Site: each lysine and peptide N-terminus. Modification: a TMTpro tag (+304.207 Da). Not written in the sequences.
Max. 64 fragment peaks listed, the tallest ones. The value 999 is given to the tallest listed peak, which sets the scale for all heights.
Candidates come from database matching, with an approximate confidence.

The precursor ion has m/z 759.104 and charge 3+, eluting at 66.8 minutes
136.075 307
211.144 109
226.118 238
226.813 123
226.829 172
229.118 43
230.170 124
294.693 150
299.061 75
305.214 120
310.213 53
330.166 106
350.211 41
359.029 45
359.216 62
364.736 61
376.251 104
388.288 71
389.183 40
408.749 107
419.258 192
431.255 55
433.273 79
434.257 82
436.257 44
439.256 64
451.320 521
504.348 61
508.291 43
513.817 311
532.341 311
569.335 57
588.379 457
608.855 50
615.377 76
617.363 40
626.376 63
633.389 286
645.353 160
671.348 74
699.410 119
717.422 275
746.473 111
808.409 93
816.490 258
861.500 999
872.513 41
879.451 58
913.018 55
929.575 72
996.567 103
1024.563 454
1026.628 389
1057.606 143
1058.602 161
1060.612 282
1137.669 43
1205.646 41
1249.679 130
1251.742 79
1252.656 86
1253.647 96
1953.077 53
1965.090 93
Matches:
  AGVTLDYPQPIVEHK	0.99
Modified residues: only the fixed ones
Formula: C92[13C]14H169N21[15N]4O29
Monoisotopic mass: 2274.2869 Da
Explained intensity: 74%
Cleavages seen: 13 of 14
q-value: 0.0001
Neutral mass: 2274.290 Da
Order not fixed by the main ion series: P8-Q9
Labelled peaks: {"immonium Y": 136.08, "internal PI": 211.14, "internal PQ": 226.12, "internal LD": 229.12, "y2(2+)": 294.69, "cleaved tag": 305.21, "internal PIV": 310.21, "internal TLD": 330.17, "y3-H2O(2+)": 350.21, "y3(2+)": 359.22, "b1": 376.25, "internal YPQ": 389.18, "y4(2+)": 408.75, "b2": 433.27, "internal PQPI": 436.26, "internal PIVE": 439.26, "y1": 451.32, "a3": 504.35, "y6(2+)": 513.82, "b3": 532.34, "y7-NH3(2+)": 569.34, "y2": 588.38, "b4-H2O": 615.38, "y8-H2O(2+)": 617.36, "y8(2+)": 626.38, "b4": 633.39, "y3-H2O": 699.41, "y3": 717.42, "b5": 746.47, "y4": 816.49, "b6": 861.50, "y13-H2O(2+)": 913.02, "y5": 929.58, "a7": 996.57, "b7": 1024.56, "y6": 1026.63, "y7-NH3": 1137.67, "b9": 1249.68, "y8": 1251.74}

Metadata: Digest: trypsin. Data acquired on Orbitrap Fusion Lumos.